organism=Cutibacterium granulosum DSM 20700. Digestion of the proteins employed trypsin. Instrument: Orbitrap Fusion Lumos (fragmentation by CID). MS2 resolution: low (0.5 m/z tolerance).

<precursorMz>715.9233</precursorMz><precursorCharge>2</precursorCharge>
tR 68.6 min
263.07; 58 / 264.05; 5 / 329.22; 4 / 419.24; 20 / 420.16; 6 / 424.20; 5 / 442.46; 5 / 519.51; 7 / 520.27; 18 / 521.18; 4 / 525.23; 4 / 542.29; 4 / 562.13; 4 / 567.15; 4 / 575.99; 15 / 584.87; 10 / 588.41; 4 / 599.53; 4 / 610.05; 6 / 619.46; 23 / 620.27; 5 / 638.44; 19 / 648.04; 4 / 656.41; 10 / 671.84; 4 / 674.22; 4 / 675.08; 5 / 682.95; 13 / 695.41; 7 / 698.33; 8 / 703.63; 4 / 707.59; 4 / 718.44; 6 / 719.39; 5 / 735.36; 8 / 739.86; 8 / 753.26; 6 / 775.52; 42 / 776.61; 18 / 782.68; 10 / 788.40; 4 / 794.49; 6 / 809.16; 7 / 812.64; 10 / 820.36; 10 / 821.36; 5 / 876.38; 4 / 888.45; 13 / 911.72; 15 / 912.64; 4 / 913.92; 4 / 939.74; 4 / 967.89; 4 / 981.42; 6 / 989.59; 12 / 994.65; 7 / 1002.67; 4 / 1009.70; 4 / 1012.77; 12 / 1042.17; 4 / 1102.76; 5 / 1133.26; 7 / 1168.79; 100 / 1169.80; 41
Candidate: SLGALTIGVVTRPF
P(correct): 99%
Also possible: none in contention
Chemical formula: C66H111N17O18; Theoretical neutral mass: 1429.8293 Da; Matched intensity: 70%; Cleavages seen: 9 of 13; Protein: Cell division protein FtsZ (ftsZ, A0A9X5R4T2); Location: 123-136; Stretches of unproven order: S1-A4, P13-F14
Annotated peaks: y2 = 263.07; y3 = 419.24; y4 = 520.27; y5 = 619.46; y6 = 718.44; y7 = 775.52; y8 = 888.45; y9 = 989.59; y10 = 1102.76; b4 = 329.22; b5 = 442.46; b7 = 656.41; b9 = 812.64; b10 = 911.72; b11 = 1012.77; b12 = 1168.79; b12²⁺ = 584.87; b5-H2O = 424.20; b6-H2O = 525.23; b7-H2O = 638.44; b8-H2O = 695.41; b9-H2O = 794.49; b11-H2O = 994.65; y3 M+1 = 420.16; y4 M+1 = 521.18; y5 M+1 = 620.27; y7 M+1 = 776.61; b10 M+1 = 912.64; b12 M+1 = 1169.80